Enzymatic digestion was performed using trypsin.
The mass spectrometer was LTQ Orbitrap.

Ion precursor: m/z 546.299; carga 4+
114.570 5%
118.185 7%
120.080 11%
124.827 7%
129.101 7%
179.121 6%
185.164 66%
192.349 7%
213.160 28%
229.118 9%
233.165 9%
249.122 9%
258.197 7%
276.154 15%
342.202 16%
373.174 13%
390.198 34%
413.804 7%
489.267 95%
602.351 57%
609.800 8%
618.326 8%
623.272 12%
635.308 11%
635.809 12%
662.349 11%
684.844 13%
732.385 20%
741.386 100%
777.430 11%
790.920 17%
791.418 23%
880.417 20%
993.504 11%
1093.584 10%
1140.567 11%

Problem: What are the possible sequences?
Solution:
1. LVEFLEKPHATTDVLVNEK | 0.99

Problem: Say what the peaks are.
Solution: 276.154 is y2+, 390.198 is y3+, 662.349 is y12++, 213.160 is b2+, 342.202 is b3+, 489.267 is b4+, 602.351 is b5+, 741.386 is b13++, 790.920 is b14++, 129.101 is y1-H2O+, 373.174 is y3-NH3+, 732.385 is b13-H2O++, 185.164 is a2+, 229.118 is internal VE, 120.080 is imm F, 791.418 is b14++ iso1

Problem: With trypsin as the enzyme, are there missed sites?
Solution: No, none.

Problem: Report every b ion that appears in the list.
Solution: b2, b3, b4, b5, b13 and b14.

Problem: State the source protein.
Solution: DEK domain-containing chromatin-associated protein 4 (DEK4, F4K4Y5), residues 461 to 479; number of other genes with the same peptide: 4.

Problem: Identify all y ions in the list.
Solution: y2, y3 and y12.